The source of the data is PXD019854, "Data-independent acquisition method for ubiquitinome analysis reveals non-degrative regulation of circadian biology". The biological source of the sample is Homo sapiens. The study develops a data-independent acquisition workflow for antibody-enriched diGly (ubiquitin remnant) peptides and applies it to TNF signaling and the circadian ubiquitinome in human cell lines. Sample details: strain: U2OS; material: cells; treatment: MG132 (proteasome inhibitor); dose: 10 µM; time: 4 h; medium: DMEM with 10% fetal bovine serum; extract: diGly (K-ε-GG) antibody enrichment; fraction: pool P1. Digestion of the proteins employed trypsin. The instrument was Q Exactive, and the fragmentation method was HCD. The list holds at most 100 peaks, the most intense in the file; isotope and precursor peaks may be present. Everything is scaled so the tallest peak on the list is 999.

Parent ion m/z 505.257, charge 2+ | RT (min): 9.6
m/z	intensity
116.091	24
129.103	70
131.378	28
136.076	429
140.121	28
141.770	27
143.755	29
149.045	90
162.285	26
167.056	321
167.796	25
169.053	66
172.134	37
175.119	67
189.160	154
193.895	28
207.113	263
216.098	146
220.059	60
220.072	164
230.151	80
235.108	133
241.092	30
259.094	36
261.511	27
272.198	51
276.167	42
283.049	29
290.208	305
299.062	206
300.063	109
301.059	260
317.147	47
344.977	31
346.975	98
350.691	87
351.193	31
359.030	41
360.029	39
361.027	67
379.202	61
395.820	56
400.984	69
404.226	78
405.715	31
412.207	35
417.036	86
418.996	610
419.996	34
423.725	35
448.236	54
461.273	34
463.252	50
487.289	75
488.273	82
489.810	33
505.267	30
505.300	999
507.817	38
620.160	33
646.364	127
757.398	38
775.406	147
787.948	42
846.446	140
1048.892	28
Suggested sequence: YAEK(+114.04)QTR
Chance of being right: 99%
Modified residues: a diglycine remnant of ubiquitin on K4; Formula: C42H68N14O15; Bond coverage: 6 of 6; Source protein: Calponin-3 (CNN3, Q15417); Residues: 144-150; Measured neutral mass: 1008.499 Da; Order taken from the database: none
Annotation: {"175.119": "y1", "276.167": "y2", "404.226": "y3", "646.364": "y4", "775.406": "y5", "846.446": "y6", "423.725": "y6²⁺", "235.108": "b2", "757.398": "y5-H2O", "379.202": "y5-H2O²⁺", "207.113": "a2", "136.076": "Imm-Y"}